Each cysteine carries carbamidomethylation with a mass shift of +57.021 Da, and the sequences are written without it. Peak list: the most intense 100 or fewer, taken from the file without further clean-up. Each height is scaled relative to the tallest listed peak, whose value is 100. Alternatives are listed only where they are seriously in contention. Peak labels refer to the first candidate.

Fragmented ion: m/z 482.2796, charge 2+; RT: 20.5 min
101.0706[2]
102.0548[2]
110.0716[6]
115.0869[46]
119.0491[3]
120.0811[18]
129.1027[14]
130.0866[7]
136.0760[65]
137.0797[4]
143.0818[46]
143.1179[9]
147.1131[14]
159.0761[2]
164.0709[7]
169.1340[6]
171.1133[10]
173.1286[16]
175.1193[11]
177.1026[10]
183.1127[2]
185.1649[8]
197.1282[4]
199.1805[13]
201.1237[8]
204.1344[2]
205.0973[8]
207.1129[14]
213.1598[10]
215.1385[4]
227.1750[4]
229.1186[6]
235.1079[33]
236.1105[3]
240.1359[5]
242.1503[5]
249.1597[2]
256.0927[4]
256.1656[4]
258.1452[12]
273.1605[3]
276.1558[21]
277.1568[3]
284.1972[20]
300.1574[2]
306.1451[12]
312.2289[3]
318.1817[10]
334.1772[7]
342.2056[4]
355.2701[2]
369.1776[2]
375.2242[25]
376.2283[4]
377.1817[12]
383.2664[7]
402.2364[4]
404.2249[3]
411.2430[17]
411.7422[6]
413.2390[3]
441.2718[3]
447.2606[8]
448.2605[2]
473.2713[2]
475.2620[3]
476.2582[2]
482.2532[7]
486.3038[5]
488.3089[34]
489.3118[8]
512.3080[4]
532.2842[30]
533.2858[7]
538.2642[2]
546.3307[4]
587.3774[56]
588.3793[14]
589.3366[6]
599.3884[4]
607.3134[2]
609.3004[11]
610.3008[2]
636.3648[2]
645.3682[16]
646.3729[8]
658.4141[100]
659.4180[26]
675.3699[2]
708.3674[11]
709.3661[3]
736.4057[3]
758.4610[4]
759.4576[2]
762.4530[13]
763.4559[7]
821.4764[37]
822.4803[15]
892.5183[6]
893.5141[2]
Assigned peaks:
* 102.0548 = E immonium
* 120.0811 = F immonium
* 129.1027 = y(1)-H2O
* 130.0866 = y(1)-NH3
* 147.1131 = y(1)
* 159.0761 = b(2)
* 300.1574 = int AVE
* 306.1451 = b(3)
* 342.2056 = int EVL
* 377.1817 = b(4)
* 441.2718 = int VEVL
* 473.2713 = parent-H2O(2+)
* 488.3089 = y(4)
* 489.3118 = y(4) M+1
* 587.3774 = y(5)
* 588.3793 = y(5) M+1
* 658.4141 = y(6)
* 659.4180 = y(6) M+1
* 892.5183 = y(8)
* 893.5141 = y(8) M+1
Call: ASFAVEVLK
Conf.: 0.40
Alternatives: ASAFVEVLK - 0.35
The order of two neighbouring residues is in doubt.
Precursor neutral mass: 962.545 Da
Probable co-eluting peptide: GFLLGATAGR/2 at m/z 481.77, with y(1) 175.1193, b(2) 205.0973, b(3) 318.1817, y(4) 404.2249, y(5) 475.2620, y(6) 532.2842, y(7) 645.3682

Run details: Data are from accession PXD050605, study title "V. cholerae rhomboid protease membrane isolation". The sample was prepared from Vibrio cholerae O1 biovar El Tor str. N16961. Recorded for this sample: strain: N16961; material: membrane fraction; fraction: gel band 10. Digestion of the proteins employed trypsin. MS used: Orbitrap Fusion Lumos.